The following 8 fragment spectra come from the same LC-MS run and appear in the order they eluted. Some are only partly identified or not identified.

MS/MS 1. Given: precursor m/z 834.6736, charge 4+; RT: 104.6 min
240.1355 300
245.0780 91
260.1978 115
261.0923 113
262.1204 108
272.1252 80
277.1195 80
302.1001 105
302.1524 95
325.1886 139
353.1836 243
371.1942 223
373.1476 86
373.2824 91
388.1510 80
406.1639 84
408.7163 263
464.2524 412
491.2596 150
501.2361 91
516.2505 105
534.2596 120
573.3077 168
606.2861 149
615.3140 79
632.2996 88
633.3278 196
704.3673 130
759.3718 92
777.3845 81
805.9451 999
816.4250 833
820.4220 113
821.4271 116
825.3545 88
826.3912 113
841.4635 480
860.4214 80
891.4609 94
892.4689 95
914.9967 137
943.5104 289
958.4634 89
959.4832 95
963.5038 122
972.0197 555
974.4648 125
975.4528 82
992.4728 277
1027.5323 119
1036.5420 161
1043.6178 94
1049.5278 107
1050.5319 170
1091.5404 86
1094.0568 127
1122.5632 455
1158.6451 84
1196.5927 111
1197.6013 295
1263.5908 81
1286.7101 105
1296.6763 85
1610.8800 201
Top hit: EKYGIDATNVGDEGGFAPNIQDNKEGLELLK picked at isotope +1
Assignment confidence: very strong
Mods: none
Calculated mass: 3333.6365 Da
Taxon: Nematostella vectensis
Fragment assignments: b2-H2O (240.1355), int. DE (245.0780), y2 (260.1978), int. GGF (262.1204), int. VGD (272.1252), int. GDE (302.1001), int. PNI (325.1886), y3 (373.2824), b5-H2O (573.3077), b12++ (632.2996), b7-H2O (759.3718), b7 (777.3845), y14++ (805.9451), y15++ (841.4635), b8-H2O (860.4214), y16++ (914.9967), y17++ (943.5104), y18-NH3++ (963.5038), y18++ (972.0197), b9-H2O (974.4648), b9-NH3 (975.4528), b9 (992.4728), y19-H2O++ (1027.5323), y19++ (1036.5420), y9 (1043.6178), b10 (1091.5404), y20++ (1094.0568), y21++ (1122.5632), y10 (1158.6451), b12 (1263.5908), y11 (1286.7101), y14 (1610.8800)

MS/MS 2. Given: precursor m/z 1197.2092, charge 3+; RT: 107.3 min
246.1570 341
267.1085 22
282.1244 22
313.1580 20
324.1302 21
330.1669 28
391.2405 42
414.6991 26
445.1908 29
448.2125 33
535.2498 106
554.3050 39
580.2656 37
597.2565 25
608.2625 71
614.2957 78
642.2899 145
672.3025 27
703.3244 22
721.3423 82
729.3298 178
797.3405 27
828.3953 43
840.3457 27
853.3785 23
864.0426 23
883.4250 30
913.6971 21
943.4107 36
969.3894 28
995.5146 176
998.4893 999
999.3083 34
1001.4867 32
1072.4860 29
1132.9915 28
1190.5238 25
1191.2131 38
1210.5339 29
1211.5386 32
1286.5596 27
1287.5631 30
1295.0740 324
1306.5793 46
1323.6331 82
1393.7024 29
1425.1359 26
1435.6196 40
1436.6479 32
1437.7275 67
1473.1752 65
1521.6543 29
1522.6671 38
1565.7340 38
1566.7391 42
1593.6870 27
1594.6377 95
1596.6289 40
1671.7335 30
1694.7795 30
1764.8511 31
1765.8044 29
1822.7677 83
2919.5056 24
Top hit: FLDEHPGGEEVLLEQAGGDASESFEDVGHSSDAR picked at isotope +3
Assignment confidence: moderate
Other possibilities: FLDEHPGGEEVLLEQ(+0.98)AGGDASESFEDVGHSSDAR picked at isotope +2 (very weak)
Either deamidation, or the instrument picked a heavier isotope.
Taxon: Nematostella vectensis
Fragment assignments (top candidate): y2 (246.1570), y8++ (414.6991), y4 (448.2125), y5 (535.2498), a5 (614.2957), b5 (642.2899), y6 (672.3025), b6-H2O (721.3423), y7 (729.3298), y15++ (797.3405), y8 (828.3953), b8 (853.3785), y9 (943.4107), y10 (1072.4860), precursor-NH3+++ (1190.5238), b11 (1210.5339), b11 13C (1211.5386), y12 (1306.5793), b12 (1323.6331), y13 (1435.6196), y29++ (1473.1752), y14 (1522.6671), b14 (1565.7340), b14 13C (1566.7391), y15 (1593.6870), b16 (1764.8511), y18 (1822.7677)

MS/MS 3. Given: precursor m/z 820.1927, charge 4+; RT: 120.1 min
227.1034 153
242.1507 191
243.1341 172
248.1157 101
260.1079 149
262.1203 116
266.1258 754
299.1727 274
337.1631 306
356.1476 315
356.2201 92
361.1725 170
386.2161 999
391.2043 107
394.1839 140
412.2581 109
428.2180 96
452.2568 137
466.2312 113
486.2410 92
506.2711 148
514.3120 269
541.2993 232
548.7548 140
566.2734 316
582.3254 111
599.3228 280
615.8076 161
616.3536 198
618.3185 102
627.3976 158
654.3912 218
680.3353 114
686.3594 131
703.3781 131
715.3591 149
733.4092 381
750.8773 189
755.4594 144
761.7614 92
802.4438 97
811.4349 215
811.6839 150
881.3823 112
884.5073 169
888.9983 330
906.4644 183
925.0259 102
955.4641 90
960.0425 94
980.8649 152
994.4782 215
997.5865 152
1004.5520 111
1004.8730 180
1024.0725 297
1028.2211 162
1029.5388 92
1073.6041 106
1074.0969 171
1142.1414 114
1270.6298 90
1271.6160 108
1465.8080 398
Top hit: GHAAGGPFDAIHVGAAAPTLPEELLEQLKPGGR picked at isotope +1
Assignment confidence: very strong
Mods: none
Calculated mass: 3275.7051 Da
Taxon: Nematostella vectensis
Fragment assignments: int. PE (227.1034), int. QL (242.1507), int. EL (243.1341), b3-H2O (248.1157), b3 (266.1258), int. VGAA (299.1727), b4 (337.1631), int. PEE (356.1476), int. ELL (356.2201), y4 (386.2161), b5 (394.1839), y5 (514.3120), b12++ (566.2734), b13++ (615.8076), y6 (627.3976), b16++ (715.3591), y13++ (733.4092), b17++ (750.8773), y7 (755.4594), y22+++ (761.7614), b10 (881.3823), y8 (884.5073), y16++ (888.9983), b20++ (906.4644), y18++ (960.0425), y29+++ (980.8649), b11 (994.4782), y9 (997.5865), y30+++ (1004.5520), y20++ (1024.0725), y31+++ (1028.2211), y21++ (1073.6041), y21++ 13C (1074.0969), y22++ (1142.1414), y13 (1465.8080)

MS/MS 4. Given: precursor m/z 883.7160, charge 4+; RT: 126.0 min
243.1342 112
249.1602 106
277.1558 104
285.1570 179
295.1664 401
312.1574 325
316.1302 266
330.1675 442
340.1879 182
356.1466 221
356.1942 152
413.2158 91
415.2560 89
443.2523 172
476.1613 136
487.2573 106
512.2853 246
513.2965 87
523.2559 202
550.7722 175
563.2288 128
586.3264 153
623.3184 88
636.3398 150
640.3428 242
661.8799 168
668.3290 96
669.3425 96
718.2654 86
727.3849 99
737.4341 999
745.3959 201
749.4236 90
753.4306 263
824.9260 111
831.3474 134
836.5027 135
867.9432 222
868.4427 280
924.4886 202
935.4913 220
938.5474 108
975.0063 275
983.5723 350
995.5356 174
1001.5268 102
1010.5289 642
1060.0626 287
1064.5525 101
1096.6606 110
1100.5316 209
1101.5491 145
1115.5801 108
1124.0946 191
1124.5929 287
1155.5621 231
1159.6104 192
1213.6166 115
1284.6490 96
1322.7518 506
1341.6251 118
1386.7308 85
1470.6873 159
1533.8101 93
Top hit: MSKPVTTPEEIAQVATISANGDKNIGELISSAMK picked at isotope +1
Assignment confidence: strong
Mods: none
Calculated mass: 3529.8008 Da
Taxon: Nematostella vectensis
Fragment assignments: int. NIG (285.1570), int. PEE (356.1466), b8-NH3++ (413.2158), int. ELIS (443.2523), y5 (523.2559), b10++ (550.7722), y6 (636.3398), int. PEEIAQ (668.3290), b7-H2O (727.3849), b7 (745.3959), y7 (749.4236), y17++ (867.9432), y17++ 13C (868.4427), y18++ (924.4886), y9 (935.4913), y19++ (975.0063), y20-H2O++ (1001.5268), y20++ (1010.5289), y21++ (1060.0626), b10 (1100.5316), y22-NH3++ (1115.5801), y22++ (1124.0946), y22++ 13C (1124.5929), y23++ (1159.6104), b11 (1213.6166), b12 (1284.6490)

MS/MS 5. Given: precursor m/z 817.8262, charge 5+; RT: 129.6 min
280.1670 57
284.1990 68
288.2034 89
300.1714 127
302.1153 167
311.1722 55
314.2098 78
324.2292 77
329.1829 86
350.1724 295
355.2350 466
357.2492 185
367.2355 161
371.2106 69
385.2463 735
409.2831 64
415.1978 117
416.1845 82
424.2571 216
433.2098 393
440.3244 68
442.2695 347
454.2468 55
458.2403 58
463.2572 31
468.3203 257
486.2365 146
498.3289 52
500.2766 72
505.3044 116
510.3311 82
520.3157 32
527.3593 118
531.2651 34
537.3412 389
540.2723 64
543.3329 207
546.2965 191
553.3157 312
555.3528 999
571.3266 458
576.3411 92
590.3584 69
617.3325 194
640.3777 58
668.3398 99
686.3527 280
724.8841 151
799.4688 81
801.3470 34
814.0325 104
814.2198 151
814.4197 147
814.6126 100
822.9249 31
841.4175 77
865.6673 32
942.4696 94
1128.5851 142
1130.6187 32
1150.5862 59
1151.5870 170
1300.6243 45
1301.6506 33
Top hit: GILTLKYPIEHGIVTNWDDM(+15.99)EKIWHHTFYNELR
Assignment confidence: weak
Fragment assignments: b3 (284.1990), y2 (288.2034), a4 (357.2492), b4-H2O (367.2355), b4 (385.2463), b5 (498.3289), y8-H2O++ (531.2651), y8++ (540.2723), precursor-H2O^5 (814.2198), precursor-NH3^5 (814.4197), y6 (841.4175), y7 (942.4696)

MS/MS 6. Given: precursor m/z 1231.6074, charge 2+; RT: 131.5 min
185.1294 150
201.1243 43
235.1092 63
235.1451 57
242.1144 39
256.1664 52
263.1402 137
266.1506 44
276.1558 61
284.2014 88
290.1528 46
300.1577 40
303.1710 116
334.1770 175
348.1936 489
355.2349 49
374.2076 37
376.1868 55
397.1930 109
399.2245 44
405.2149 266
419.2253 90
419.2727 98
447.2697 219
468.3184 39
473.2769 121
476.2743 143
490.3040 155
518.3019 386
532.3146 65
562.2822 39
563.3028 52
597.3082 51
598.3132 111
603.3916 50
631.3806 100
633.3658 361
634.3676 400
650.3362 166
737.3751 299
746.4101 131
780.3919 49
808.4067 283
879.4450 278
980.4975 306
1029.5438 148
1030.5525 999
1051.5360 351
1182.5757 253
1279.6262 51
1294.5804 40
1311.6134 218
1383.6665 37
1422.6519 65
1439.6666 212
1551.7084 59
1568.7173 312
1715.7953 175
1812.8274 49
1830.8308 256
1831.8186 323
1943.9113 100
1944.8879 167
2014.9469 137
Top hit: LAYVALDFEQEM(+15.99)ATAAASSSLEK picked at isotope +1
Assignment confidence: very strong
Mods: oxidation on M12
Calculated mass: 2460.1730 Da
Taxon: Nematostella vectensis
Fragment assignments: b2 (185.1294), y2 (276.1558), int. ALD (300.1577), int. AYV (334.1770), b3 (348.1936), int. LDF (376.1868), int. VALD (399.2245), int. AYVA (405.2149), y4 (476.2743), a5 (490.3040), b5 (518.3019), y5 (563.3028), a6 (603.3916), b6 (631.3806), y6 (650.3362), b7 (746.4101), y12 (1182.5757), b11 (1279.6262), y13-NH3 (1294.5804), y13 (1311.6134), y14-NH3 (1422.6519), y14 (1439.6666), y15-NH3 (1551.7084), y15 (1568.7173), y16 (1715.7953), y17-H2O (1812.8274), y17 (1830.8308), y17 13C (1831.8186), y18 (1943.9113), y19 (2014.9469)

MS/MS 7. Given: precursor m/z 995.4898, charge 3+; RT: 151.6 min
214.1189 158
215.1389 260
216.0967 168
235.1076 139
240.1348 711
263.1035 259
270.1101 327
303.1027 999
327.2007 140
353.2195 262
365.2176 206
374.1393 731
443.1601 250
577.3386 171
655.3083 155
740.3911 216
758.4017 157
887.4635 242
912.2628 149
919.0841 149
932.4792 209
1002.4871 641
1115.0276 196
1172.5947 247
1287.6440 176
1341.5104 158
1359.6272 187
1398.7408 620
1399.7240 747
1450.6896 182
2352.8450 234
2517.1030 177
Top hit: TLSSSTQASIEIDSLYDGIDFYTSITR picked at isotope +1
Assignment confidence: moderate
Other possibilities: TLSSSTQ(+0.98)ASIEIDSLYDGIDFYTSITR (very weak)
Either deamidation, or the instrument picked a heavier isotope.
Taxon: Nematostella vectensis
Fragment assignments (top candidate): b2 (215.1389), y5 (577.3386), y6 (740.3911), y7 (887.4635), y8 (1002.4871), y10 (1172.5947), y11 (1287.6440), y12 (1450.6896)

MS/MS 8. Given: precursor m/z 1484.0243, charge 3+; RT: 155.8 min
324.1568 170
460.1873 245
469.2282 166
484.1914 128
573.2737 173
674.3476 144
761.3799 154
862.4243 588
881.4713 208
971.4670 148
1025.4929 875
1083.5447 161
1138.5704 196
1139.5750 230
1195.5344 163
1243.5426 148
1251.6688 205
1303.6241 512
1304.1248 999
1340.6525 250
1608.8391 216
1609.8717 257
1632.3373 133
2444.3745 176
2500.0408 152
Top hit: LDIPLEEAMAEQPDEC(+57.02)PPEPMDSEDPLFLLYTSGSTGQPK picked at isotope +3
Assignment confidence: strong
Mods: carbamidomethylation on C16
Calculated mass: 4446.0117 Da
Taxon: Nematostella vectensis
Fragment assignments: int. PPE (324.1568), int. MAEQ (460.1873), int. PLEE (469.2282), y7 (674.3476), y8 (761.3799), y9 (862.4243), b8 (881.4713), y10 (1025.4929), b10 (1083.5447), y11 (1138.5704), y11 13C (1139.5750), y12 (1251.6688), y24++ (1303.6241), y24++ 13C (1304.1248), b12 (1340.6525), y15 (1608.8391)

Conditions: Taxon: Nematostella vectensis. The study asks how abiotic stress affects venom (toxin) production in the sea anemone Nematostella vectensis from populations along a latitudinal cline. For proteomics, female polyps from a Massachusetts and a North Carolina population were exposed to a combined stress (heat, salinity, UV) or kept at control conditions, and their proteomes were compared by label-free quantification, with control and stress samples run in pairs and technical triplicates. Sample conditions: material: whole polyps (3 females pooled); strain: North Carolina population; treatment: control (20 °C, normal conditions). The proteins had been digested by trypsin. Spectra from Q Exactive, fragmentation method HCD.